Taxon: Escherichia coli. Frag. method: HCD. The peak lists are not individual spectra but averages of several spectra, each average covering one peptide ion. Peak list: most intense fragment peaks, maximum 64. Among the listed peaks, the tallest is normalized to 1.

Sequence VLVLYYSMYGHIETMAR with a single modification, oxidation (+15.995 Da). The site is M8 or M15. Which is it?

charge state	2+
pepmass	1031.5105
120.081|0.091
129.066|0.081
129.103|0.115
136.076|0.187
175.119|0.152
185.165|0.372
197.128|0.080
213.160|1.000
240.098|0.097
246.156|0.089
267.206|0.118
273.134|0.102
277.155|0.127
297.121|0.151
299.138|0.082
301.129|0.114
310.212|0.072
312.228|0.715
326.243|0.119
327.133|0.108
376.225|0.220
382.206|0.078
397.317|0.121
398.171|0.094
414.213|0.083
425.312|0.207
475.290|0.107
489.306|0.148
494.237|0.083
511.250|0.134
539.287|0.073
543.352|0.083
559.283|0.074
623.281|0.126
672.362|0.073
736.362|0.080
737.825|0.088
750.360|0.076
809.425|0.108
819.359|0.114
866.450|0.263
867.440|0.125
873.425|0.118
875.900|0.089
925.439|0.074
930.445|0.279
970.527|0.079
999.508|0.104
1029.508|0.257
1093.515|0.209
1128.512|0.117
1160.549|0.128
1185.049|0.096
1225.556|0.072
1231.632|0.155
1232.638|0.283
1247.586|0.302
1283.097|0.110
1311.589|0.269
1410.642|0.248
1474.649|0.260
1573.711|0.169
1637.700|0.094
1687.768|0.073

It sits on M15: VLVLYYSMYGHIETM[Oxidation]AR. M15 accounts for y5 at 623.281, y8 at 930.445 and y9 at 1093.515, which M8 cannot do.

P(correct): 0.99
Fragment assignments: 136.076 imm. Y; 175.119 y1; 185.165 a2; 213.160 b2; 246.156 y2; 277.155 int. LY; 299.138 int. YY-CO; 312.228 b3; 326.243 int. LVL; 327.133 int. YY; 376.225 int. VLY; 397.317 a4; 425.312 b4; 489.306 int. LVLY; 494.237 y4; 539.287 int. VLYY; 559.283 y5-CH4SO; 623.281 y5; 672.362 y6-CH4SO; 736.362 y6; 737.825 y12²⁺; 809.425 y7-CH4SO; 819.359 y13²⁺; 866.450 y8-CH4SO; 867.440 y8-CH4SO iso1; 873.425 y7; 875.900 y14²⁺; 925.439 y15²⁺; 930.445 y8; 999.508 precursor-CH4SO²⁺; 1029.508 y9-CH4SO; 1093.515 y9; 1160.549 y10-CH4SO; 1247.586 y11-CH4SO; 1311.589 y11; 1410.642 y12-CH4SO; 1474.649 y12; 1573.711 y13-CH4SO; 1637.700 y13